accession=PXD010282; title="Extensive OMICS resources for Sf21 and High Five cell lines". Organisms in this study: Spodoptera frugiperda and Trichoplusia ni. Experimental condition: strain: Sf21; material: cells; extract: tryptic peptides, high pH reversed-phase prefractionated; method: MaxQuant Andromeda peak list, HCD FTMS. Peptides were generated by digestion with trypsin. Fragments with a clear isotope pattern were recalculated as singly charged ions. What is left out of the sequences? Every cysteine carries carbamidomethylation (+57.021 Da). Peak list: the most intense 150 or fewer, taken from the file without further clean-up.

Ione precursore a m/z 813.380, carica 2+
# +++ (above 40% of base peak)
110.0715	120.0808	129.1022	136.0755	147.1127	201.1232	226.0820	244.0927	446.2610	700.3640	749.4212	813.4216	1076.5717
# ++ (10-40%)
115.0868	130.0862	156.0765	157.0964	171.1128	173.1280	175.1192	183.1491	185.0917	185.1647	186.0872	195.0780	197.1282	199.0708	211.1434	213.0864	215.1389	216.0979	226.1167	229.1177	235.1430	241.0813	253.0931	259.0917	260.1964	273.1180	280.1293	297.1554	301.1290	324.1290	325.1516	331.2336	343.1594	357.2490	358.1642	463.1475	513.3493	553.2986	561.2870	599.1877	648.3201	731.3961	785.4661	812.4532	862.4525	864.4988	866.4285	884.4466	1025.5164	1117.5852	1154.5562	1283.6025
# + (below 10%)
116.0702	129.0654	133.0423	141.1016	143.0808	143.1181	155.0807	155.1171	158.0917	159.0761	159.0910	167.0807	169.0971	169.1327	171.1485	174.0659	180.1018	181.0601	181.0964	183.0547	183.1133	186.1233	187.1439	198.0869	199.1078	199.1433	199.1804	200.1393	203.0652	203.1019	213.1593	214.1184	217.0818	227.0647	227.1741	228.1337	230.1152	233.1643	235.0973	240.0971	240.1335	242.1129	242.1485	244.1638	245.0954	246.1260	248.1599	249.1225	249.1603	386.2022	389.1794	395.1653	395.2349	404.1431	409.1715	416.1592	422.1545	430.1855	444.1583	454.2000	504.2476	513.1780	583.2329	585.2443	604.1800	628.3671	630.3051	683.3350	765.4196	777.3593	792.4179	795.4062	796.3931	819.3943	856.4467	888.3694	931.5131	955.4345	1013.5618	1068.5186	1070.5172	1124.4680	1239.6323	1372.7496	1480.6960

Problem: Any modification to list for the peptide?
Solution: Yes, list deamidation on N10.

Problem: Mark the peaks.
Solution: b2 = 244.0927, y1 = 147.1127, imm Y = 136.0755, y4 = 446.2610, b2-H2O = 226.0820, y1-H2O = 129.1022, y1-NH3 = 130.0862, y6 = 648.3201, y5 = 561.2870, y8 = 862.4525, y9 = 1025.5164, y3 = 331.2336, b3-H2O = 325.1516, y2 = 260.1964, y10 = 1154.5562, b3 = 343.1594, y11 = 1283.6025, a2 = 216.0979, b2+i = 245.0954, int(EEY) = 422.1545, y6-H2O = 630.3051, b5-H2O = 583.2329, int(EEY-H2O) = 404.1431, b2-NH3 = 227.0647

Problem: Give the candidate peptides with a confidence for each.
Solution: ENVEEYLTSN(deam)DALK, probability 0.99

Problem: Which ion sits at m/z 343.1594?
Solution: For m/z 343.1594, the assignment is b3: the first 3 residues (ENV), charge 1+.

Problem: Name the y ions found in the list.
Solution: y1, y2, y3, y4, y5, y6, y8, y9, y10 and y11.

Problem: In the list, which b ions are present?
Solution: b2 and b3.

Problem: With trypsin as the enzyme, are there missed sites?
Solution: None present.